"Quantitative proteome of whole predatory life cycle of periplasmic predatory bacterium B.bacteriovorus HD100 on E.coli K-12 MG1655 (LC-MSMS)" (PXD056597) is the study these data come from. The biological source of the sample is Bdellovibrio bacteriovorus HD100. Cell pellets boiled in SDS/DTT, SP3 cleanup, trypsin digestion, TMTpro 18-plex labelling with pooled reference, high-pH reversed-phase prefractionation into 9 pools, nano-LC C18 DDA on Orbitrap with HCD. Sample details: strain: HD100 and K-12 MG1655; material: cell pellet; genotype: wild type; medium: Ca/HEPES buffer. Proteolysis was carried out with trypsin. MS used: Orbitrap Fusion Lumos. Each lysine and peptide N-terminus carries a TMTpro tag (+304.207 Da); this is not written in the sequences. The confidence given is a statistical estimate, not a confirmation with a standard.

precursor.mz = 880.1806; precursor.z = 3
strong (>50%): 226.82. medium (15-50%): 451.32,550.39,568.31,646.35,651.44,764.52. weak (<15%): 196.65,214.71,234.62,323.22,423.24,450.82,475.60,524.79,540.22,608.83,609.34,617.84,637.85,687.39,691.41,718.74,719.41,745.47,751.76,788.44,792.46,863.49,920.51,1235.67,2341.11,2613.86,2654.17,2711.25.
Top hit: TVWTAGQSVGLVEEILTVK
Probability correct: 90%
Modifications: only the fixed ones
Formula: C108[13C]14H202N24[15N]4O35
Calculated mass: 2637.5238 Da
Precursor error: -1.5 ppm
Bonds covered: 8 of 18
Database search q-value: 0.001
Order not fixed by the main ion series: T1-W3, Q7-I15
Ion assignments: 451.32 y1+ | 550.39 y2+ | 764.52 y4+ | 651.44 y3+ | 863.49 b5+ | 920.51 b6+ | 691.41 b3+ | 792.46 b4+